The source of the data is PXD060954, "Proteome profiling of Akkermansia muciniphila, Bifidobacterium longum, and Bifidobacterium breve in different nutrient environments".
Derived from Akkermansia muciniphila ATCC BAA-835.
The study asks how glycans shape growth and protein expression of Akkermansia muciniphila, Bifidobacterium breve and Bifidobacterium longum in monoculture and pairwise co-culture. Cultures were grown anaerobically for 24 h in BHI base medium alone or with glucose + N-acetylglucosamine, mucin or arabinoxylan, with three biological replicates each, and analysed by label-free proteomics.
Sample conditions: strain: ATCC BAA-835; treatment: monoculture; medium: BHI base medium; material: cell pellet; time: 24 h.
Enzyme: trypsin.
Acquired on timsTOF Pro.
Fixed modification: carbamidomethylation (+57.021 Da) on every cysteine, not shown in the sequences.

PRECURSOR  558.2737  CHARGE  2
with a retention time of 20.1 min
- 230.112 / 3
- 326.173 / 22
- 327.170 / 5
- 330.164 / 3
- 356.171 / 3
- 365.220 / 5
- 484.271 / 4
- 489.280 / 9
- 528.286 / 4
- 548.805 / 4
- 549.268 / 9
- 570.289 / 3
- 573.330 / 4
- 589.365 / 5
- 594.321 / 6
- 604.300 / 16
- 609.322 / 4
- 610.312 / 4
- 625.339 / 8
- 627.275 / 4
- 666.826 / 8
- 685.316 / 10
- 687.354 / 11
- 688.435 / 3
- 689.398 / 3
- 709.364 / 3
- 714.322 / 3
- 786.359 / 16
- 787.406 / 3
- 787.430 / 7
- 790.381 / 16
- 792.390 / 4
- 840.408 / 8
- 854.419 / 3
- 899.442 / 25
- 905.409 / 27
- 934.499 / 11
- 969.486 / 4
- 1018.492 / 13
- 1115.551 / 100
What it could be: {"PLDWDGSGIR": "near certain"}
Modifications: none | Calculated mass: 1114.5407 Da | Precursor error: -7.1 ppm | Intensity explained: 53% | Bond coverage: 5 of 9 | Source protein: AsmA-like C-terminal domain-containing protein (Amuc_1323, B2UKM4) | Position in protein: 74-83 | Precursor neutral mass: 1114.533 Da | Termini: one end was not made by the enzyme
Assignments: {"b3": 326.17, "y5": 489.28, "precursor-H2O 2+": 549.27, "y6": 604.30, "b5": 627.28, "y7": 790.38, "y8": 905.41, "y9": 1018.49, "precursor": 1115.55}